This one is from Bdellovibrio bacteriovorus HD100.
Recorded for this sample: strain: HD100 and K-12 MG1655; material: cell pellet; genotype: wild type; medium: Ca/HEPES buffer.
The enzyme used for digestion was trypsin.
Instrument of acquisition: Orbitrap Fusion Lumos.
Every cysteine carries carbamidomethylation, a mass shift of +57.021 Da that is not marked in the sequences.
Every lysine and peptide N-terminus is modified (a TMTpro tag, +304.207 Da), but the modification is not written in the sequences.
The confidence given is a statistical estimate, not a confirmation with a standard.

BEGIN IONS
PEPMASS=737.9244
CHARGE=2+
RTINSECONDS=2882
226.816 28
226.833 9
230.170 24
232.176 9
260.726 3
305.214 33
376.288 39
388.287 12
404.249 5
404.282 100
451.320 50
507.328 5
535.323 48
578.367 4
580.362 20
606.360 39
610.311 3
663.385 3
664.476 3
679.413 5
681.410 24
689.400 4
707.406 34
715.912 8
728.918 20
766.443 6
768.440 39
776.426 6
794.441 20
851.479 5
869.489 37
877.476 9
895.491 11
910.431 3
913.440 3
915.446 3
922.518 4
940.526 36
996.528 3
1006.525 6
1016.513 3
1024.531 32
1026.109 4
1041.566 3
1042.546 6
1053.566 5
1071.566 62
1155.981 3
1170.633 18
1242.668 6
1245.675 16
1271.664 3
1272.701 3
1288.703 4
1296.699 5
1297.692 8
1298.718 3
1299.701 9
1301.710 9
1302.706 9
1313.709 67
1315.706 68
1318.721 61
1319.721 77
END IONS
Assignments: 451.320 is y1 | 580.362 is y2 | 681.410 is y3 | 768.440 is y4 | 869.489 is y5 | 940.526 is y6 | 1071.566 is y7 | 404.282 is b1 | 535.323 is b2 | 606.360 is b3 | 707.406 is b4 | 794.441 is b5 | 895.491 is b6 | 1024.531 is b7 | 851.479 is y5-H2O | 922.518 is y6-H2O | 689.400 is b4-H2O | 776.426 is b5-H2O | 877.476 is b6-H2O | 1006.525 is b7-H2O | 376.288 is a1 | 507.328 is a2 | 578.367 is a3 | 679.413 is a4 | 766.443 is a5 | 996.528 is a7 | 728.918 is precursor-H2O++ | 305.214 is cleaved tag
Best hit: VMATSTEK (0.99)
PTMs: only the fixed ones
Molecular formula: C51[13C]14H113N11[15N]4O20S
Monoisotopic mass: 1473.8358 Da
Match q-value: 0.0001
Protein match: Xanthine dehydrogenase, C-terminal subunit (xdhB, Q6MJY2)
Protein's organism: Bdellovibrio bacteriovorus